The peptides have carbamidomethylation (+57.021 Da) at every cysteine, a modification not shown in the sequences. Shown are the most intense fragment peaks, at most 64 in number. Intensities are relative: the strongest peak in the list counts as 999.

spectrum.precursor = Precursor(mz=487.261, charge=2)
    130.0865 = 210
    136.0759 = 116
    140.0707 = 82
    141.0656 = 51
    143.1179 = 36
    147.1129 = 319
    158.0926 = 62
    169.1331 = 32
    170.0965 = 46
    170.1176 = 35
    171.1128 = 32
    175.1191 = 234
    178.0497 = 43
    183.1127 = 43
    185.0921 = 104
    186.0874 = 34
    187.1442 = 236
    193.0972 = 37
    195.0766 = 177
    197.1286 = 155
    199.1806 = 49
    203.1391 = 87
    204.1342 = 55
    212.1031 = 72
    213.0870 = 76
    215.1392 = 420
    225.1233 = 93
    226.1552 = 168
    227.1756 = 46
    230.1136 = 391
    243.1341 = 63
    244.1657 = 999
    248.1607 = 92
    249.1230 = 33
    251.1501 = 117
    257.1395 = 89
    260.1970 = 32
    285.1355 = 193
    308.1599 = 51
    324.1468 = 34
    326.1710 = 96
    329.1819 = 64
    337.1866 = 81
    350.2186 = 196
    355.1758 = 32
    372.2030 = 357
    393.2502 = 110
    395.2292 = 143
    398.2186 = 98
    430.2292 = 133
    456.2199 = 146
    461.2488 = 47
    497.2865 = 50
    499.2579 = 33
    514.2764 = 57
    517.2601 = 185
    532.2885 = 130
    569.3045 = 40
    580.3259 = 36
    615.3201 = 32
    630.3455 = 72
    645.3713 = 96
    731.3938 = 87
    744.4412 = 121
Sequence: ELTLGTDPK (90%)
PTMs: none | Calculated monoisotopic mass: 972.5128 Da | Bond coverage: 5 of 8 | Species: Equus caballus | Residues whose order the peaks leave open: E1-L2, G5-D7
Fragment ions:
    130.0865 = 210 = y1-NH3
    136.0759 = 116 = n/a
    140.0707 = 82 = n/a
    141.0656 = 51 = n/a
    143.1179 = 36 = n/a
    147.1129 = 319 = y1
    158.0926 = 62 = n/a
    169.1331 = 32 = n/a
    170.0965 = 46 = n/a
    170.1176 = 35 = n/a
    171.1128 = 32 = n/a
    175.1191 = 234 = n/a
    178.0497 = 43 = n/a
    183.1127 = 43 = n/a
    185.0921 = 104 = n/a
    186.0874 = 34 = n/a
    187.1442 = 236 = n/a
    193.0972 = 37 = n/a
    195.0766 = 177 = n/a
    197.1286 = 155 = n/a
    199.1806 = 49 = n/a
    203.1391 = 87 = n/a
    204.1342 = 55 = n/a
    212.1031 = 72 = n/a
    213.0870 = 76 = n/a
    215.1392 = 420 = a2
    225.1233 = 93 = b2-H2O
    226.1552 = 168 = y2-H2O
    227.1756 = 46 = n/a
    230.1136 = 391 = n/a
    243.1341 = 63 = b2
    244.1657 = 999 = y2
    248.1607 = 92 = n/a
    249.1230 = 33 = n/a
    251.1501 = 117 = n/a
    257.1395 = 89 = n/a
    260.1970 = 32 = n/a
    285.1355 = 193 = n/a
    308.1599 = 51 = n/a
    324.1468 = 34 = n/a
    326.1710 = 96 = b3-H2O
    329.1819 = 64 = n/a
    337.1866 = 81 = n/a
    350.2186 = 196 = n/a
    355.1758 = 32 = n/a
    372.2030 = 357 = n/a
    393.2502 = 110 = n/a
    395.2292 = 143 = n/a
    398.2186 = 98 = n/a
    430.2292 = 133 = n/a
    456.2199 = 146 = n/a
    461.2488 = 47 = n/a
    497.2865 = 50 = n/a
    499.2579 = 33 = n/a
    514.2764 = 57 = n/a
    517.2601 = 185 = y5
    532.2885 = 130 = n/a
    569.3045 = 40 = n/a
    580.3259 = 36 = n/a
    615.3201 = 32 = n/a
    630.3455 = 72 = y6
    645.3713 = 96 = n/a
    731.3938 = 87 = y7
    744.4412 = 121 = n/a

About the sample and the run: Sample: Equus caballus. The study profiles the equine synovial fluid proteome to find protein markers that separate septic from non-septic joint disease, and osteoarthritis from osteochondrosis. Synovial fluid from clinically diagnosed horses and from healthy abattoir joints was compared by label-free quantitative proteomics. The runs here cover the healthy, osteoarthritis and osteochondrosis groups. Sample details: material: synovial fluid; health: osteoarthritis; extract: ProteoMiner low-abundance protein enrichment, on-bead tryptic digest. Protease: trypsin. The data come from Q Exactive.